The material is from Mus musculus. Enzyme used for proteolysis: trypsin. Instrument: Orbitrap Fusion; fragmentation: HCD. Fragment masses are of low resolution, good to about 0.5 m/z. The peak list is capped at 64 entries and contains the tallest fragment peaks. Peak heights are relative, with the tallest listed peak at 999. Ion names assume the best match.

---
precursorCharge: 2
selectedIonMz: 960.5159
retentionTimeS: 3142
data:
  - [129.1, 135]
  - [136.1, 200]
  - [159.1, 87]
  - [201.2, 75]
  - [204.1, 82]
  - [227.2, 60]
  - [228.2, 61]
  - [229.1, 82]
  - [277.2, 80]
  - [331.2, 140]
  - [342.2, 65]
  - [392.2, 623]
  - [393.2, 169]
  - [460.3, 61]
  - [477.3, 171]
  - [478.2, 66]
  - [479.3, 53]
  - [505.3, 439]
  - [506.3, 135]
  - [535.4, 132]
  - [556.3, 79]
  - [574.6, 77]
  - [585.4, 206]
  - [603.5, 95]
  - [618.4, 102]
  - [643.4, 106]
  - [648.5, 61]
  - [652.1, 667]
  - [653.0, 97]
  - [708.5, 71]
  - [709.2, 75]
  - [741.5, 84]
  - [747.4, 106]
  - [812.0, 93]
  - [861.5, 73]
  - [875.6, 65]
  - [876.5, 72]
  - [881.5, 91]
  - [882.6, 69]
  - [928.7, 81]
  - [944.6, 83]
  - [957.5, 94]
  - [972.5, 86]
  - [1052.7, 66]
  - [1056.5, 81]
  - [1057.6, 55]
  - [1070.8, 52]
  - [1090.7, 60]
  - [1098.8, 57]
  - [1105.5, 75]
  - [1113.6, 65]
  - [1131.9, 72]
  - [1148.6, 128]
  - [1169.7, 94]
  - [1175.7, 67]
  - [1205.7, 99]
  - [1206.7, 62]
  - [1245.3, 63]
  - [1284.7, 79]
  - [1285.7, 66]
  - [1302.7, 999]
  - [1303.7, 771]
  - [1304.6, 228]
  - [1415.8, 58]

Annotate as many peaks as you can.
331.2: y3; 556.3: y5; 643.4: y6; 881.5: y8; 1148.6: y11; 1205.7: y12; 603.5: y12++; 1302.7: y13; 652.1: y13++; 1415.8: y14; 708.5: y14++; 229.1: b2; 392.2: b3; 505.3: b4; 618.4: b5; 129.1: y1-H2O; 1284.7: y13-H2O; 201.2: a2; 477.3: a4; 136.1: imm. Y; 393.2: b3 iso1; 506.3: b4 iso1; 1206.7: y12 iso1; 1303.7: y13 iso1

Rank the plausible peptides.
IDYLLPGPGLTHSPQPSK - 99%